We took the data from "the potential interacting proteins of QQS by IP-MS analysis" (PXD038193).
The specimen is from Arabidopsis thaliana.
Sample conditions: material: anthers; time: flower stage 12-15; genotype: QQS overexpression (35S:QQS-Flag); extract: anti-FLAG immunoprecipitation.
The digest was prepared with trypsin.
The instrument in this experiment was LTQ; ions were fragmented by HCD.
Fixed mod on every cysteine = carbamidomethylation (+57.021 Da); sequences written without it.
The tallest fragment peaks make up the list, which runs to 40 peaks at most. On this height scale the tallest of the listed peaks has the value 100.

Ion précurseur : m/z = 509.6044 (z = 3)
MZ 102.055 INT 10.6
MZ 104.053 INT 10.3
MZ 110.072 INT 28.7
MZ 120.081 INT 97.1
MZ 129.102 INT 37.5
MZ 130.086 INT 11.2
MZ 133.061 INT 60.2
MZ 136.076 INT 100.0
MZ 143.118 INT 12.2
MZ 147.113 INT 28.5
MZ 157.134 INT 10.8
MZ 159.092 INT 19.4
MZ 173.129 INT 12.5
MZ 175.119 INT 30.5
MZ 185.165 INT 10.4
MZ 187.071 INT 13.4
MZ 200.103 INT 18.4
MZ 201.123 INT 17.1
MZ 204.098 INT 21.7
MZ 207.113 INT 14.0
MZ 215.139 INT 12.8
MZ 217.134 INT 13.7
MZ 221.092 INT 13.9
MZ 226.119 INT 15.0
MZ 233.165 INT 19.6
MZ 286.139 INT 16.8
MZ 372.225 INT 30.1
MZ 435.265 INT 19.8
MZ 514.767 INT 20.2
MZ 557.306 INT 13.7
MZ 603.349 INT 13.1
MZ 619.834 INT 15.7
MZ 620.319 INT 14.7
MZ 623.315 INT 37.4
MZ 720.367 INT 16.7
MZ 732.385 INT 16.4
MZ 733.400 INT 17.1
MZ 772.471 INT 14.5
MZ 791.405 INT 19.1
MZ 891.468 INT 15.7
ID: HTAAELLAYANPQK (confidence 90%)
Precursor error: +1.6 ppm
Cleavages seen: 6 of 13
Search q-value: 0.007
Labelled peaks:
- 102.055: imm(E)
- 110.072: imm(H)
- 129.102: y1-H2O
- 130.086: y1-NH3
- 136.076: imm(Y)
- 147.113: y1
- 372.225: y3
- 557.306: y5
- 623.315: b6
- 720.367: y6
- 791.405: y7